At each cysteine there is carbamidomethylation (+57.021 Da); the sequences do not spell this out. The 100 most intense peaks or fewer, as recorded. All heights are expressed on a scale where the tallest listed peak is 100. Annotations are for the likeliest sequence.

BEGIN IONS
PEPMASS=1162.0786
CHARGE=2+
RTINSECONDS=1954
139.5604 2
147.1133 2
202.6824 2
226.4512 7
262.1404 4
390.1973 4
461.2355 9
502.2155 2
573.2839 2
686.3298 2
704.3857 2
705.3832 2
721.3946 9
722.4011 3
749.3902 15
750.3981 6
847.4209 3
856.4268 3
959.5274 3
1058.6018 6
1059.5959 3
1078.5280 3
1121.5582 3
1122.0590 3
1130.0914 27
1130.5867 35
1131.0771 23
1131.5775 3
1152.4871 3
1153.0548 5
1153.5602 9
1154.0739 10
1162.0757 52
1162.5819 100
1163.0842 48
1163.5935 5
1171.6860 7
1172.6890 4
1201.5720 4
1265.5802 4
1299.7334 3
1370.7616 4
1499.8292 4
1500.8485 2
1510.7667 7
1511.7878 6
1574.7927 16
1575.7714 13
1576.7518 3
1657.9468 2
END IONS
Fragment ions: y(1) at 147.1133; y(2) at 262.1404; y(4) at 390.1973; y(5) at 461.2355; b(7) at 749.3902; b(7) isotope at 750.3981; y(16)-H2O++ at 847.4209; y(16)++ at 856.4268; b(9) at 959.5274; b(10) at 1058.6018; b(10) isotope at 1059.5959; p-CH4SO++ at 1130.0914; p-CH4SO++ isotope at 1130.5867; y(11) at 1152.4871; p-NH3++ at 1153.5602; b(11) at 1171.6860; b(11) isotope at 1172.6890; y(12)-CH4SO at 1201.5720; y(12) at 1265.5802; b(12) at 1299.7334; b(13) at 1370.7616; b(14) at 1499.8292; y(15) at 1574.7927
Candidate sequences:
#1 ILAEANHPLVIQAETM(+15.99)DAGADK (99%)
PTMs: oxidation on M16 | Monoisotopic mass: 2322.1526 Da | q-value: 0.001 | Neutral mass: 2322.143 Da | Stretches of unproven order: I1-N6, P8-L9, T15-D17, G19-A20

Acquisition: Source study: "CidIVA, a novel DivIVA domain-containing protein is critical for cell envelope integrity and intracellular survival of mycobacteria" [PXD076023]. Sample conditions: organism: Mycobacterium smegmatis; material: cell lysate immunoprecipitate; treatment: anti-FLAG pull-down; time: 12 h growth. Proteins were cut into peptides with trypsin. Note that the data were acquired on orbitrap with HCD fragmentation.